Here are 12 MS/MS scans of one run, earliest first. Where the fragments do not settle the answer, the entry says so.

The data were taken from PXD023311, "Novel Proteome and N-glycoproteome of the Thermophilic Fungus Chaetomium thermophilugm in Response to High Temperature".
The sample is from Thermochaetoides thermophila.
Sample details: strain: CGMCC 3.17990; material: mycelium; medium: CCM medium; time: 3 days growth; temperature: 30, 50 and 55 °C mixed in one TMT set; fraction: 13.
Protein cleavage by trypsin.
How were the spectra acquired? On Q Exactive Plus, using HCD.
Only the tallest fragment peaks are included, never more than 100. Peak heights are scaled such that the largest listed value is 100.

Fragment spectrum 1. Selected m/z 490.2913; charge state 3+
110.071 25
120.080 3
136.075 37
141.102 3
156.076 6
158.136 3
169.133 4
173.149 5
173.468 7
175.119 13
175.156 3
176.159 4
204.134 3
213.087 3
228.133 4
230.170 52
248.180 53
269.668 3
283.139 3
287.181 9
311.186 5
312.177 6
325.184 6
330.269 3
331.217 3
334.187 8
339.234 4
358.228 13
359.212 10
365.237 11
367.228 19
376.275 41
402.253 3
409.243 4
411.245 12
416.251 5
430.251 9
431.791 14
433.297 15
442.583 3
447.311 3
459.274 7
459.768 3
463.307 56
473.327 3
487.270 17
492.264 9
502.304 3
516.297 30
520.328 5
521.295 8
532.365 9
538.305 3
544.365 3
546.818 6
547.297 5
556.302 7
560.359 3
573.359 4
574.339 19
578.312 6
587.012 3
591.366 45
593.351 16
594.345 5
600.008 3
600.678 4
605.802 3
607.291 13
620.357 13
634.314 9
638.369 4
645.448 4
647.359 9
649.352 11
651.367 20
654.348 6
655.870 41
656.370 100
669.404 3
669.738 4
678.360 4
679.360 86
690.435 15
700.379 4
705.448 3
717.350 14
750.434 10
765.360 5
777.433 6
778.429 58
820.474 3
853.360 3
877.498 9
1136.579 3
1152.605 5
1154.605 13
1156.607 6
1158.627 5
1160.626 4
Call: (tmt)-QTGYVVQSK(tmt) isolated at M+1
How sure: 99%
Next best: n/a
Matched intensity: 42%
Cleavages seen: 8 of 8
Fragment annotation:
m/z 376.275: y1
m/z 463.307: y2
m/z 591.366: y3
m/z 690.435: y4
m/z 358.228: b1
m/z 459.274: b2
m/z 516.297: b3
m/z 679.360: b4
m/z 778.429: b5
m/z 877.498: b6
m/z 573.359: y3-H2O
m/z 574.339: y3-NH3
m/z 287.181: y3-H2O²⁺
m/z 546.818: y8-H2O²⁺
m/z 651.367: a4
m/z 750.434: a5
m/z 136.075: Y immonium
m/z 230.170: tag ion

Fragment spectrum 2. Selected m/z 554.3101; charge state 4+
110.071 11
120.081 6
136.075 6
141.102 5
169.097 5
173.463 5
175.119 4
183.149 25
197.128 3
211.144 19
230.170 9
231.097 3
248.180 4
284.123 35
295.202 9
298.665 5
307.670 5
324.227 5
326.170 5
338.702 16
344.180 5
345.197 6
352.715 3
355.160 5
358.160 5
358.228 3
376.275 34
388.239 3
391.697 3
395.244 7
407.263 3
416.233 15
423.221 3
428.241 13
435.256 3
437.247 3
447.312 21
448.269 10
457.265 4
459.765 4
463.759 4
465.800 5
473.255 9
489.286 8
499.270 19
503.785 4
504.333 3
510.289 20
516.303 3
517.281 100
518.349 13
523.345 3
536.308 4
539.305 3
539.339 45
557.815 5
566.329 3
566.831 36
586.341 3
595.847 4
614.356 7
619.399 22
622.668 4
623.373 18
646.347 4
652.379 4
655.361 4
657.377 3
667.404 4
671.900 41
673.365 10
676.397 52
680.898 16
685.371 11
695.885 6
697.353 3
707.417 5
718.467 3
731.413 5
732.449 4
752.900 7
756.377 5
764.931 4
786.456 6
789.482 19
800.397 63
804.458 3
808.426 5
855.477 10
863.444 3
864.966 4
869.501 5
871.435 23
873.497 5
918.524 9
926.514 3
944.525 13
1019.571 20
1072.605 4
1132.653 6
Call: (tmt)-DATPADAPIITEIHYK(tmt) isolated at M+1
How sure: 99%
Next best: n/a
Matched intensity: 69%
Cleavages seen: 14 of 15
Fragment annotation:
m/z 376.275: y1
m/z 539.339: y2
m/z 676.397: y3
m/z 338.702: y3²⁺
m/z 789.482: y4
m/z 395.244: y4²⁺
m/z 918.524: y5
m/z 459.765: y5²⁺
m/z 1019.571: y6
m/z 510.289: y6²⁺
m/z 1132.653: y7
m/z 566.831: y7²⁺
m/z 623.373: y8²⁺
m/z 671.900: y9²⁺
m/z 448.269: y9³⁺
m/z 707.417: y10²⁺
m/z 764.931: y11²⁺
m/z 345.197: b1
m/z 416.233: b2
m/z 517.281: b3
m/z 685.371: b5
m/z 800.397: b6
m/z 871.435: b7
m/z 499.270: b3-H2O
m/z 388.239: a2
m/z 489.286: a3
m/z 657.377: a5
m/z 141.102: PA-CO internal
m/z 169.097: PA internal
m/z 183.149: PI-CO internal
m/z 211.144: PI internal
m/z 231.097: TE internal
m/z 284.123: PAD internal
m/z 324.227: PII internal
m/z 326.170: ITE-H2O internal
m/z 344.180: ITE internal
m/z 355.160: PADA internal
m/z 457.265: IITE internal
m/z 667.404: PIITEI internal
m/z 110.071: H immonium
m/z 136.075: Y immonium
m/z 230.170: tag ion

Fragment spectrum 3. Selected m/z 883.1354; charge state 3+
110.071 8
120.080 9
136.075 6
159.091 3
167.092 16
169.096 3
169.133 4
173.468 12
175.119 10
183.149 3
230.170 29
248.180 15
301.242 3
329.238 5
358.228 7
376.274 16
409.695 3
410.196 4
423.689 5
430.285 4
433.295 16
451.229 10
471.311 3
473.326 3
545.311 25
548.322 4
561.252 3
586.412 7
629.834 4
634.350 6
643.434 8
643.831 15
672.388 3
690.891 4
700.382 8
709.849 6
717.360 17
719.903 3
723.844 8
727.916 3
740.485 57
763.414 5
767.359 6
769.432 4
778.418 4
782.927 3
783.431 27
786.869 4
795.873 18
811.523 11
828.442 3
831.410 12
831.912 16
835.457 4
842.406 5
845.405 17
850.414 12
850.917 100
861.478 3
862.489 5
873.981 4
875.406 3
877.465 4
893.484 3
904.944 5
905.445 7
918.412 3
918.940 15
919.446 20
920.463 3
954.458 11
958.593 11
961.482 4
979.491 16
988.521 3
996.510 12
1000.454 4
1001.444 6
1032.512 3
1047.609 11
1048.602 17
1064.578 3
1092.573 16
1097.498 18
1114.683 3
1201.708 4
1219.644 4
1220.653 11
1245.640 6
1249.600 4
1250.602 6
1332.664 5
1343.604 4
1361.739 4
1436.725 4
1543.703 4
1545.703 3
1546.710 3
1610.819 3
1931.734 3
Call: (tmt)-SLDAFSELH(cam)C(cam)SGVFAPGPLK(tmt)
How sure: 90%
Next best: n/a
Matched intensity: 39%
Cleavages seen: 15 of 19
Fragment annotation:
m/z 376.274: y1
m/z 586.412: y3
m/z 643.434: y4
m/z 740.485: y5
m/z 811.523: y6
m/z 958.593: y7
m/z 1114.683: y9
m/z 1201.708: y10
m/z 1361.739: y11
m/z 778.418: y12²⁺
m/z 430.285: b2
m/z 545.311: b3
m/z 763.414: b5
m/z 979.491: b7
m/z 1092.573: b8
m/z 643.831: b9²⁺
m/z 723.844: b10²⁺
m/z 767.359: b11²⁺
m/z 795.873: b12²⁺
m/z 845.405: b13²⁺
m/z 918.940: b14²⁺
m/z 954.458: b15²⁺
m/z 961.482: b7-H2O
m/z 786.869: b12-H2O²⁺
m/z 1064.578: a8
m/z 877.465: p-NH3³⁺
m/z 110.071: H immonium
m/z 120.080: F immonium
m/z 230.170: tag ion
m/z 919.446: b14²⁺ M+1

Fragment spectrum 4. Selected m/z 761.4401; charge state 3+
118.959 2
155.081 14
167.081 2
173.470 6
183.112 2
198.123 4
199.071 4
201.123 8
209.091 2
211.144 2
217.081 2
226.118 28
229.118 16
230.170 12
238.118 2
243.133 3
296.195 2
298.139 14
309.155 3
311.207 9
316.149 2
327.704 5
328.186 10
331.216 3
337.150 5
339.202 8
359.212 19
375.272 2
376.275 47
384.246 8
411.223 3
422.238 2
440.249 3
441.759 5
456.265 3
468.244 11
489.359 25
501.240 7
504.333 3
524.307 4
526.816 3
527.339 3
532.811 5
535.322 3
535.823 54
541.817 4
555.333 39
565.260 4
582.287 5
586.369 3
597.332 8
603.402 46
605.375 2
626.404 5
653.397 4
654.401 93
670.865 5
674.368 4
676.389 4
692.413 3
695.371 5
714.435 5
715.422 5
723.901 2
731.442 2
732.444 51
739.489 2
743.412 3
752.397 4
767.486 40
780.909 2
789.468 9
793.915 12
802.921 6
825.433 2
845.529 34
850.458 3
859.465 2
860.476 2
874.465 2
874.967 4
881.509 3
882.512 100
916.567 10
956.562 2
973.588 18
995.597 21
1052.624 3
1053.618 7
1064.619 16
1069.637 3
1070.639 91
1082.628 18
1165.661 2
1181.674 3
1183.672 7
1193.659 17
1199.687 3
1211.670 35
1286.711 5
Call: (tmt)-EPVVIDLSEPGALENLK(tmt) isolated at M+1
How sure: 99%
Next best: n/a
Matched intensity: 84%
Cleavages seen: 16 of 16
Fragment annotation:
m/z 376.275: y1
m/z 489.359: y2
m/z 603.402: y3
m/z 732.444: y4
m/z 845.529: y5
m/z 916.567: y6
m/z 973.588: y7
m/z 1070.639: y8
m/z 535.823: y8²⁺
m/z 1199.687: y9
m/z 1286.711: y10
m/z 359.212: b1
m/z 456.265: b2
m/z 555.333: b3
m/z 654.401: b4
m/z 767.486: b5
m/z 882.512: b6
m/z 995.597: b7
m/z 1082.628: b8
m/z 1211.670: b9
m/z 586.369: y3-NH3
m/z 714.435: y4-H2O
m/z 715.422: y4-NH3
m/z 956.562: y7-NH3
m/z 1052.624: y8-H2O
m/z 1053.618: y8-NH3
m/z 526.816: y8-H2O²⁺
m/z 1181.674: y9-H2O
m/z 1064.619: b8-H2O
m/z 1193.659: b9-H2O
m/z 331.216: a1
m/z 527.339: a3
m/z 626.404: a4
m/z 739.489: a5
m/z 1183.672: a9
m/z 155.081: PG internal
m/z 183.112: LS-H2O internal
m/z 199.071: SE-H2O internal
m/z 201.123: LS internal
m/z 217.081: SE internal
m/z 226.118: PGA internal
m/z 229.118: ID internal
m/z 243.133: LE internal
m/z 296.195: PVV internal
m/z 298.139: DLS-H2O internal
m/z 316.149: DLS internal
m/z 328.186: VID internal
m/z 339.202: PGAL internal
m/z 468.244: PGALE internal
m/z 524.307: PVVID internal
m/z 582.287: PGALEN internal
m/z 230.170: tag ion

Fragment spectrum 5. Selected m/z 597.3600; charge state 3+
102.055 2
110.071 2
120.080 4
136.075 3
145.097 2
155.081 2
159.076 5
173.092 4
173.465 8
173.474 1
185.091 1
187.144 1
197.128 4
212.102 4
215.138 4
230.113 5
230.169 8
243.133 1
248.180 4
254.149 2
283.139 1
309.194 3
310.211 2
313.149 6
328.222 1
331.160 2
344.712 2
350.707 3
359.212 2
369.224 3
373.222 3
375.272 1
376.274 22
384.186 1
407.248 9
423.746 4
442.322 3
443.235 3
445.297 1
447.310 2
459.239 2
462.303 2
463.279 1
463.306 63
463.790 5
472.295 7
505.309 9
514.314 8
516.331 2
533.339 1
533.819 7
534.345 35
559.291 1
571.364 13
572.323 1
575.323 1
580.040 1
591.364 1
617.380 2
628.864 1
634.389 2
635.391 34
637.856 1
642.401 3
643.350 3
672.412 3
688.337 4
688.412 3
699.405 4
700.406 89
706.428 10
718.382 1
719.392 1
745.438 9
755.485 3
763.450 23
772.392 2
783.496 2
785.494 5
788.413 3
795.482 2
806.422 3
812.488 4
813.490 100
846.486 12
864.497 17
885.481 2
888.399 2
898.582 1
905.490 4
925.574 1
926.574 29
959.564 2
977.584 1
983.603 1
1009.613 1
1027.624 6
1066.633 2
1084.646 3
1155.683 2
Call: (tmt)-ELVEIITGATASK(tmt)
How sure: 99%
Next best: n/a
Matched intensity: 79%
Cleavages seen: 12 of 12
Fragment annotation:
m/z 376.274: y1
m/z 463.306: y2
m/z 534.345: y3
m/z 635.391: y4
m/z 706.428: y5
m/z 763.450: y6
m/z 864.497: y7
m/z 977.584: y8
m/z 359.212: b1
m/z 472.295: b2
m/z 571.364: b3
m/z 700.406: b4
m/z 813.490: b5
m/z 926.574: b6
m/z 1027.624: b7
m/z 1084.646: b8
m/z 1155.683: b9
m/z 445.297: y2-H2O
m/z 516.331: y3-H2O
m/z 617.380: y4-H2O
m/z 309.194: y4-H2O²⁺
m/z 688.412: y5-H2O
m/z 344.712: y5-H2O²⁺
m/z 745.438: y6-H2O
m/z 373.222: y6-H2O²⁺
m/z 846.486: y7-H2O
m/z 423.746: y7-H2O²⁺
m/z 959.564: y8-H2O
m/z 795.482: b5-H2O
m/z 1009.613: b7-H2O
m/z 1066.633: b8-H2O
m/z 672.412: a4
m/z 785.494: a5
m/z 898.582: a6
m/z 145.097: AT-CO internal
m/z 155.081: AT-H2O internal
m/z 159.076: TG internal
m/z 173.092: AT internal
m/z 187.144: IT-CO internal
m/z 197.128: IT-H2O internal
m/z 212.102: TGA-H2O internal
m/z 215.138: IT internal
m/z 230.113: TGA internal
m/z 243.133: EI internal
m/z 310.211: IIT-H2O internal
m/z 328.222: IIT internal
m/z 331.160: TGAT internal
m/z 102.055: E immonium
m/z 230.169: tag ion

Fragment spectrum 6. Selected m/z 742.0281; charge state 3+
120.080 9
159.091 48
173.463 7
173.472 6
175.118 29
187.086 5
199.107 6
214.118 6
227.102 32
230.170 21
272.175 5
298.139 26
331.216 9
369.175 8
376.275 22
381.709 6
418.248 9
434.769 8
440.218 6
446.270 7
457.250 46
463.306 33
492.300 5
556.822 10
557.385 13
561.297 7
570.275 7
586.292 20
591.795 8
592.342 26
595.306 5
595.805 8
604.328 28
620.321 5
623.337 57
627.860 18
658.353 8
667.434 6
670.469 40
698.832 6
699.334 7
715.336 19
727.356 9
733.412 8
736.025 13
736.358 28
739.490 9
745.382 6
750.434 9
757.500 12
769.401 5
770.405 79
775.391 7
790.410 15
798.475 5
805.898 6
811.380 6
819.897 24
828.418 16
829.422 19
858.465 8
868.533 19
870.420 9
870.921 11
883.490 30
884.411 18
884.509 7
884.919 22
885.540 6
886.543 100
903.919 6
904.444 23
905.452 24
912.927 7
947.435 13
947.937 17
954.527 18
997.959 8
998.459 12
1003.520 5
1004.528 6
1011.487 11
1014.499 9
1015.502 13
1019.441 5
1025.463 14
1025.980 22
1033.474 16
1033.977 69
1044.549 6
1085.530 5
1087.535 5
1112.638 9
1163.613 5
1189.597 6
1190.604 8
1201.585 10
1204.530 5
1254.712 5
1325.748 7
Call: unknown

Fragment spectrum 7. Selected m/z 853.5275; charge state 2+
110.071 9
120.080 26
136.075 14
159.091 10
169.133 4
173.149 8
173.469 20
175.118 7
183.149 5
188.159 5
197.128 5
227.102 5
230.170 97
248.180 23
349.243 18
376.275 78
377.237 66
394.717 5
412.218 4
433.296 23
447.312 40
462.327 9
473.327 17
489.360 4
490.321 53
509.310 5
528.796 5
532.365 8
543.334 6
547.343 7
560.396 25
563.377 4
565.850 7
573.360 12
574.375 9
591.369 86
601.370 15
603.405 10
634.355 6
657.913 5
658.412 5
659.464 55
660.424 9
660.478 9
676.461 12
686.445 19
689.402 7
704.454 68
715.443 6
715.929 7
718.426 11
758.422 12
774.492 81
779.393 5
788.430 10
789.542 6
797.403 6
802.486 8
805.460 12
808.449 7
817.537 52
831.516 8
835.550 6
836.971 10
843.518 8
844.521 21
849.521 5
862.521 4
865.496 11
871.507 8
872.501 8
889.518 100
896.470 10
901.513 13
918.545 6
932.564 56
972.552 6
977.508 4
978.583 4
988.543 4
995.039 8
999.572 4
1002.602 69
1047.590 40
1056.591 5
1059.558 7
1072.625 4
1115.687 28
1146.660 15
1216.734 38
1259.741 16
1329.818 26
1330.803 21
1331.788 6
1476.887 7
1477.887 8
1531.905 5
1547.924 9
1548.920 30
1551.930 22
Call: (tmt)-FLTILN(deam)DVLAK(tmt)
How sure: 99%
Next best: n/a
Matched intensity: 67%
Cleavages seen: 10 of 10
Fragment annotation:
m/z 376.275: y1
m/z 447.312: y2
m/z 560.396: y3
m/z 659.464: y4
m/z 774.492: y5
m/z 889.518: y6
m/z 1002.602: y7
m/z 1115.687: y8
m/z 1216.734: y9
m/z 1329.818: y10
m/z 377.237: b1
m/z 490.321: b2
m/z 591.369: b3
m/z 704.454: b4
m/z 817.537: b5
m/z 932.564: b6
m/z 1047.590: b7
m/z 1146.660: b8
m/z 1259.741: b9
m/z 871.507: y6-H2O
m/z 573.360: b3-H2O
m/z 686.445: b4-H2O
m/z 349.243: a1
m/z 462.327: a2
m/z 563.377: a3
m/z 676.461: a4
m/z 789.542: a5
m/z 844.521: p-H2O²⁺
m/z 120.080: F immonium
m/z 230.170: tag ion

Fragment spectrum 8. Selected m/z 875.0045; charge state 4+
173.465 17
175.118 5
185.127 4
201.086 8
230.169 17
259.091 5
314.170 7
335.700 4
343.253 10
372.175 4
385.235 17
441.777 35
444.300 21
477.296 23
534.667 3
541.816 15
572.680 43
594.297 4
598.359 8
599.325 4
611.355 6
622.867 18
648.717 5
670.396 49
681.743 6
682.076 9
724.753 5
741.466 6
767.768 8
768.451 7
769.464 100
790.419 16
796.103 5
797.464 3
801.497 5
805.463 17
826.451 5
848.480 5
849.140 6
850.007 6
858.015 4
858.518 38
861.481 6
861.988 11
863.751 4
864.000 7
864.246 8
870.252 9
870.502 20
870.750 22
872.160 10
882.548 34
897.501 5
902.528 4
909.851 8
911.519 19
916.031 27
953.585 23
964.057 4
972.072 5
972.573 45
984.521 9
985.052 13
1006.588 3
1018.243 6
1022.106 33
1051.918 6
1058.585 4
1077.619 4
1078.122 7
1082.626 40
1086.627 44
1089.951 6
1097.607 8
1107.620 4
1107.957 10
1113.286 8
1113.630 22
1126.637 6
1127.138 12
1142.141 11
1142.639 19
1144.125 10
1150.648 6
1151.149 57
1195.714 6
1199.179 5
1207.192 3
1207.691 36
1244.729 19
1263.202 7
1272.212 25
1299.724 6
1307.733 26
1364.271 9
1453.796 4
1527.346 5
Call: (tmt)-LTPEVLAEIEEVLDNK(tmt)PK(tmt)PVNTFGR isolated at M+1
How sure: 99%
Next best: n/a
Matched intensity: 75%
Cleavages seen: 18 of 24
Fragment annotation:
m/z 175.118: y1
m/z 594.297: y5
m/z 790.419: y7
m/z 1244.729: y9
m/z 622.867: y9²⁺
m/z 801.497: y10²⁺
m/z 534.667: y10³⁺
m/z 858.518: y11²⁺
m/z 572.680: y11³⁺
m/z 916.031: y12²⁺
m/z 972.573: y13²⁺
m/z 648.717: y13³⁺
m/z 1022.106: y14²⁺
m/z 681.743: y14³⁺
m/z 1086.627: y15²⁺
m/z 724.753: y15³⁺
m/z 1151.149: y16²⁺
m/z 767.768: y16³⁺
m/z 1207.691: y17²⁺
m/z 805.463: y17³⁺
m/z 1272.212: y18²⁺
m/z 848.480: y18³⁺
m/z 1307.733: y19²⁺
m/z 872.160: y19³⁺
m/z 1364.271: y20²⁺
m/z 909.851: y20³⁺
m/z 1018.243: y23³⁺
m/z 1051.918: y24³⁺
m/z 343.253: b1
m/z 444.300: b2
m/z 670.396: b4
m/z 769.464: b5
m/z 882.548: b6
m/z 953.585: b7
m/z 1082.626: b8
m/z 1195.714: b9
m/z 1453.796: b11
m/z 1126.637: b16²⁺
m/z 1107.957: b24³⁺
m/z 850.007: y11-NH3²⁺
m/z 964.057: y13-NH3²⁺
m/z 1077.619: y15-H2O²⁺
m/z 1078.122: y15-NH3²⁺
m/z 1142.141: y16-H2O²⁺
m/z 1142.639: y16-NH3²⁺
m/z 1199.179: y17-NH3²⁺
m/z 1263.202: y18-H2O²⁺
m/z 741.466: a5
m/z 870.252: p-H2O⁴⁺
m/z 870.502: p-NH3⁴⁺
m/z 185.127: LA internal
m/z 201.086: AE internal
m/z 259.091: EE internal
m/z 314.170: LAE internal
m/z 372.175: EIE internal
m/z 230.169: tag ion
m/z 682.076: y14³⁺ M+1
m/z 870.750: p-NH3⁴⁺ M+1
m/z 1127.138: b16²⁺ M+1

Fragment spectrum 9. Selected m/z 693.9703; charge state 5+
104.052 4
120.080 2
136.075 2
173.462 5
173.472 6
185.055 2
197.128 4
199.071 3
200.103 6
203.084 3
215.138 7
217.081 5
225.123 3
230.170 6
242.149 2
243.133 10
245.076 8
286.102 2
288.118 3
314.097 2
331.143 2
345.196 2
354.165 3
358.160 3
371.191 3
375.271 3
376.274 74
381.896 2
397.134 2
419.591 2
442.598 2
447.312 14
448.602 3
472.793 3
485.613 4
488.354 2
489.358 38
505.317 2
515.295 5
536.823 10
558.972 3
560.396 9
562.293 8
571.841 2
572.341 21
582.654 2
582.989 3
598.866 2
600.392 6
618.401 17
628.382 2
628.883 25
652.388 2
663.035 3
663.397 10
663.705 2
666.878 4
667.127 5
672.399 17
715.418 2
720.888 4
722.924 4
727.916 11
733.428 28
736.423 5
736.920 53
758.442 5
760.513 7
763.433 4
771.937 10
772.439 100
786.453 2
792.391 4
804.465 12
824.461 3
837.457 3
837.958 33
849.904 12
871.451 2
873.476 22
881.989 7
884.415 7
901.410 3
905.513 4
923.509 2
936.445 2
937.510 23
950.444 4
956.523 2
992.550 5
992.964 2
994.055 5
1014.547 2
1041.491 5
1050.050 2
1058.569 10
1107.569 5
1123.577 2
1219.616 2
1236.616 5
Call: (tmt)-DK(tmt)IEQALSEAMAQLEIEDSTADELK(tmt) isolated at M+1
How sure: 99%
Next best: n/a
Matched intensity: 74%
Cleavages seen: 22 of 24
Fragment annotation:
m/z 376.274: y1
m/z 489.358: y2
m/z 618.401: y3
m/z 733.428: y4
m/z 804.465: y5
m/z 905.513: y6
m/z 992.550: y7
m/z 1107.569: y8
m/z 1236.616: y9
m/z 345.196: b1
m/z 472.793: b4²⁺
m/z 536.823: b5²⁺
m/z 572.341: b6²⁺
m/z 628.883: b7²⁺
m/z 672.399: b8²⁺
m/z 736.920: b9²⁺
m/z 772.439: b10²⁺
m/z 837.958: b11²⁺
m/z 873.476: b12²⁺
m/z 937.510: b13²⁺
m/z 994.055: b14²⁺
m/z 1058.569: b15²⁺
m/z 600.392: y3-H2O
m/z 715.418: y4-H2O
m/z 786.453: y5-H2O
m/z 663.397: b8-H2O²⁺
m/z 727.916: b9-H2O²⁺
m/z 763.433: b10-H2O²⁺
m/z 1050.050: b15-NH3²⁺
m/z 199.071: SE-H2O internal
m/z 200.103: QA internal
m/z 203.084: AM internal
m/z 215.138: IE-CO internal
m/z 217.081: SE internal
m/z 225.123: IE-H2O internal
m/z 242.149: QL internal
m/z 243.133: IE internal
m/z 245.076: ED internal
m/z 288.118: SEA internal
m/z 331.143: MAQ internal
m/z 358.160: IED internal
m/z 371.191: IEQ internal
m/z 104.052: M immonium
m/z 230.170: tag ion

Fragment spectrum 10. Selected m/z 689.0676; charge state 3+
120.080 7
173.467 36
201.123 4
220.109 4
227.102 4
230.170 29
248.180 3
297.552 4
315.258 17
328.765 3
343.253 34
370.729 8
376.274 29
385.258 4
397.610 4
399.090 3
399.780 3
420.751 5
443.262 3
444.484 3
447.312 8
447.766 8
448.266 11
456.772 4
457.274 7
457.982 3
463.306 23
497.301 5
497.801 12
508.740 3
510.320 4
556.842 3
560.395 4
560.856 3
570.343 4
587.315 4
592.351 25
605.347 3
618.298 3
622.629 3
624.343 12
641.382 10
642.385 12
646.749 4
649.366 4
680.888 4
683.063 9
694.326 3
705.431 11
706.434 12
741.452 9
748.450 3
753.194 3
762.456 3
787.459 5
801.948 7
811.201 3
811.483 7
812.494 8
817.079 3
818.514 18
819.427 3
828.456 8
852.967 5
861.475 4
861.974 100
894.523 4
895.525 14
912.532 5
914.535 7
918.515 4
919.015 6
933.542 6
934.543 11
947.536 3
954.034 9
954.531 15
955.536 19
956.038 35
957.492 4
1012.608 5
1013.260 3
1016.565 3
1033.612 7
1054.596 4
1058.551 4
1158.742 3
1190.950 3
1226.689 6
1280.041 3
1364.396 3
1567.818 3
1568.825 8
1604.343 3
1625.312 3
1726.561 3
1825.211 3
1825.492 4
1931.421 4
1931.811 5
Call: (tmt)-IPSNVATVVDLLESK(tmt) + a sodium ion in place of a proton (+21.982 Da) (site open)
How sure: 90%
Next best: n/a
Fragment annotation:
m/z 376.274: y1
m/z 463.306: y2
m/z 592.351: y3
m/z 705.431: y4
m/z 818.514: y5
m/z 1054.596: y7
m/z 861.974: y14²⁺
m/z 343.253: b1
m/z 641.382: b4
m/z 811.483: b6
m/z 912.532: b7
m/z 852.967: y14-H2O²⁺
m/z 894.523: b7-H2O
m/z 315.258: a1
m/z 683.063: p-H2O³⁺
m/z 201.123: TV internal
m/z 230.170: tag ion

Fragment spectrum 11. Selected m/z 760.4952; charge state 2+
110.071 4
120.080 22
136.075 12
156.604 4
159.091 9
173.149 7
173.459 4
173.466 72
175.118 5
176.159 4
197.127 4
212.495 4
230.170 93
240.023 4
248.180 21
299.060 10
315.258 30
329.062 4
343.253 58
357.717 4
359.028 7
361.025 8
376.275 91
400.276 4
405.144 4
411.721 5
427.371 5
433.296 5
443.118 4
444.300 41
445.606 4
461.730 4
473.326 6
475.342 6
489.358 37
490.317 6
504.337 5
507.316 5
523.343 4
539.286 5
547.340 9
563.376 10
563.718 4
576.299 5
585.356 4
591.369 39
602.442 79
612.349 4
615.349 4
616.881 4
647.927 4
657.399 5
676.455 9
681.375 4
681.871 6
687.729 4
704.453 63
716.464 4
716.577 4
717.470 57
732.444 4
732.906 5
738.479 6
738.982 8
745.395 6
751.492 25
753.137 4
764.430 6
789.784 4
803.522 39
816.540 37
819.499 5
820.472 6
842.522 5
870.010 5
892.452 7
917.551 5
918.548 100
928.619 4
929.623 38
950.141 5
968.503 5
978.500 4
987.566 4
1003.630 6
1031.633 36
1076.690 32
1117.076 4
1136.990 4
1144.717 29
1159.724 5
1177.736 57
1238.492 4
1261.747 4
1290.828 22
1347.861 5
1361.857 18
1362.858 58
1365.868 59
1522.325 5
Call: (tmt)-LTFLVDLIK(tmt)
How sure: 99%
Next best: n/a
Matched intensity: 63%
Cleavages seen: 8 of 8
Fragment annotation:
m/z 376.275: y1
m/z 489.358: y2
m/z 602.442: y3
m/z 717.470: y4
m/z 816.540: y5
m/z 929.623: y6
m/z 1076.690: y7
m/z 1177.736: y8
m/z 343.253: b1
m/z 444.300: b2
m/z 591.369: b3
m/z 704.453: b4
m/z 803.522: b5
m/z 918.548: b6
m/z 1031.633: b7
m/z 1144.717: b8
m/z 1159.724: y8-H2O
m/z 315.258: a1
m/z 563.376: a3
m/z 676.455: a4
m/z 751.492: p-H2O²⁺
m/z 120.080: F immonium
m/z 230.170: tag ion

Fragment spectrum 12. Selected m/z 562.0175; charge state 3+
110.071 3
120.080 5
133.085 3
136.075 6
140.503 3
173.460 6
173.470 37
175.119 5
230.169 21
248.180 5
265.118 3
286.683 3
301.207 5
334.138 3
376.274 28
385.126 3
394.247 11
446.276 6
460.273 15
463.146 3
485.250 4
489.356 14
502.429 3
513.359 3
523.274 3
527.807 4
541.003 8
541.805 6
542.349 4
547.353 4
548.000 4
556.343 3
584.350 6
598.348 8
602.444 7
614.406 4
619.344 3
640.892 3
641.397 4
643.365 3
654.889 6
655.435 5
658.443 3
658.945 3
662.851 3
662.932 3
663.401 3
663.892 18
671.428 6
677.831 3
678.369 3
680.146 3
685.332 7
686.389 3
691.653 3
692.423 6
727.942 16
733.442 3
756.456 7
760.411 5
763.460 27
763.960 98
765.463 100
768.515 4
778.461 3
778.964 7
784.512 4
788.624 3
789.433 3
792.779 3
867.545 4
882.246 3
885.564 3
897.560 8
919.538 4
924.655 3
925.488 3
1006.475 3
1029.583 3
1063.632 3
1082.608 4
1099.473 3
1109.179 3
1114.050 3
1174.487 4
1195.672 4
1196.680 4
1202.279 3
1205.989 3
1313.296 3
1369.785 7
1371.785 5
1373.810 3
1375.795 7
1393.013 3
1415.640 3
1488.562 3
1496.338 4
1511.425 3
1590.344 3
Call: (tmt)-ALQLLEYLIK(tmt) plus a sodium ion in place of a proton (+21.982 Da), site not determined
How sure: 40%
Next best: n/a
Fragment annotation:
m/z 376.274: y1
m/z 489.356: y2
m/z 602.444: y3
m/z 692.423: y9²⁺
m/z 301.207: b1
m/z 542.349: b3
m/z 655.435: b4
m/z 768.515: b5
m/z 919.538: b6
m/z 1082.608: b7
m/z 1195.672: b8
m/z 556.343: p-NH3³⁺
m/z 136.075: Y immonium
m/z 230.169: tag ion
m/z 1196.680: b8 M+1